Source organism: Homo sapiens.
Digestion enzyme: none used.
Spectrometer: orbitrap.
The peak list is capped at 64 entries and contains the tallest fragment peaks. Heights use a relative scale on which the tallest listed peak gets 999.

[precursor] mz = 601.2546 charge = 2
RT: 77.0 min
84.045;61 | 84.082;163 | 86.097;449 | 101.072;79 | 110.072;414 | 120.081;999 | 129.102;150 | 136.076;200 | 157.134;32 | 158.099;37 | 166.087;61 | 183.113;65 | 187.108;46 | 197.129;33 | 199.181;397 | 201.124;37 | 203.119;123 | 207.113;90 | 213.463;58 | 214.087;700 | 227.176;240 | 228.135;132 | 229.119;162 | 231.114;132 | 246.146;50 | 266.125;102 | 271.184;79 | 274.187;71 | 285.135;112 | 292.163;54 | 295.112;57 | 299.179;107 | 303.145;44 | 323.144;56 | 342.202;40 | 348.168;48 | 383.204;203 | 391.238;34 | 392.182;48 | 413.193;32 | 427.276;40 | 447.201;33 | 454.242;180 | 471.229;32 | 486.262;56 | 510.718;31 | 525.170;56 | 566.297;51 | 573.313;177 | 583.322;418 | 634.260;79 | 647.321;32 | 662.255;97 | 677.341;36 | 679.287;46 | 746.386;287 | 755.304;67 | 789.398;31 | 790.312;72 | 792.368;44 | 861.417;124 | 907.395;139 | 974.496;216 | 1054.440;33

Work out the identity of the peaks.
immonium Q-NH3 84.045, immonium Q 101.072, immonium H 110.072, immonium F 120.081, y2-H2O 228.135, y2-NH3 229.119, b2-CH4SO 231.114, y2 246.146, b2 295.112, y3 383.204, internal-FHQ 413.193, b4 525.170, y5 677.341, b6-CH4SO 755.304, y6 792.368, y7 907.395, y8 1054.440

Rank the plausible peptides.
FM[Oxidation]DDFFHQV
Confidence in the match: 99%